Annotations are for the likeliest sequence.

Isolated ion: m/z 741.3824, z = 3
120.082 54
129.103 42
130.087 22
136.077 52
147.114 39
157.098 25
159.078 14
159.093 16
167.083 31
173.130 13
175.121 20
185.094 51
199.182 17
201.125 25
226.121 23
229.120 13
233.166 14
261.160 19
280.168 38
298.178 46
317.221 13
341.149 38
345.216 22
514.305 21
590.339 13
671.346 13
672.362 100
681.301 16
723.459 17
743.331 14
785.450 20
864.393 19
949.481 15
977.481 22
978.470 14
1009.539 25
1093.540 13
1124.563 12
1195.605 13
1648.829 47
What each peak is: 672.362 y6, 136.077 imm(Y), 185.094 b2, 1648.829 y15, 298.178 b3, 129.103 y1-H2O, 147.114 y1, 280.168 b3-H2O, 341.149 internal PQD, 167.083 b2-H2O, 157.098 a2, 201.125 internal SI, 1009.539 y9, 226.121 internal PQ, 130.087 y1-NH3, 785.450 y7, 173.130 internal SI-CO, 317.221 y3, 229.120 internal DL, 1195.605 y11, 1124.563 y10
Plausible peptides:
  PSILYPQDLADSHLPEEGLK [near certain]
Mods: none
Formula: C100H156N24O33
Matched intensity: 66%
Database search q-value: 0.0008
Source protein: Centrosome-associated protein ALMS1 (ALMS1, Q8TCU4)
Observed mass: 2221.125 Da

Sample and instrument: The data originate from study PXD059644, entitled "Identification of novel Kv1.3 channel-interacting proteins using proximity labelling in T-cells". The sample under study is from Homo sapiens. Protein cleavage by trypsin. Instrument = Q Exactive. Multiply charged fragments may be listed at their singly charged m/z, since the data were charge-deconvoluted.